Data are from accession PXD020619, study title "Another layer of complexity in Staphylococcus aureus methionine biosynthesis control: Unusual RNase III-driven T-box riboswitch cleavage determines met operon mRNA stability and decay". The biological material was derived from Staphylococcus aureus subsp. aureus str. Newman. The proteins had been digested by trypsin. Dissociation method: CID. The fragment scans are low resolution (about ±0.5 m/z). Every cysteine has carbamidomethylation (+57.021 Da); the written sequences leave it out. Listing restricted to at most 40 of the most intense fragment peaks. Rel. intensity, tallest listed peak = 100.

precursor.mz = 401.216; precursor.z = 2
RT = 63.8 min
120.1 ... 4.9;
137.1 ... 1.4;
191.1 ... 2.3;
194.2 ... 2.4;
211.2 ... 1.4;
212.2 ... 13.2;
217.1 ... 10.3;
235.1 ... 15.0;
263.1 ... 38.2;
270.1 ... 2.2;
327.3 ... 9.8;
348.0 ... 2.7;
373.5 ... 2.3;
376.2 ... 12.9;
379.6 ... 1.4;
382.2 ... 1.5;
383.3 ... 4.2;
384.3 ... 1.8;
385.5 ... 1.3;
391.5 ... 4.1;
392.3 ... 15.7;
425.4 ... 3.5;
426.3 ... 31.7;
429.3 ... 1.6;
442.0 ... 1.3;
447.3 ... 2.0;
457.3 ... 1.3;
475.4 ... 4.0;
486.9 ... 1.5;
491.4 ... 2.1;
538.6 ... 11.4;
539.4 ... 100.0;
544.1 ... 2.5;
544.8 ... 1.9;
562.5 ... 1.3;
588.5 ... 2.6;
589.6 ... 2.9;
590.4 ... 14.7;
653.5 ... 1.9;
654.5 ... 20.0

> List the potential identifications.
FDIVDGK[+8.0142] - high, 99%

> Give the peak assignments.
y2-H2O: 194.2
y2: 212.2
a2: 235.1
b2: 263.1
y5(2+): 270.1
y3: 327.3
b3: 376.2
p-H2O(2+): 392.3
y4: 426.3
a4: 447.3
b4: 475.4
y5: 539.4
b5: 590.4
y6: 654.5

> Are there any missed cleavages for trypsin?
No missed sites.

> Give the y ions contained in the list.
y2, y3, y4, y5 and y6.

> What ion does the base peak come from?
The peak at m/z 539.4 is the ion y5, which here means the last 5 residues (IVDGK), charge 1+.

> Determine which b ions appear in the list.
b2, b3, b4 and b5.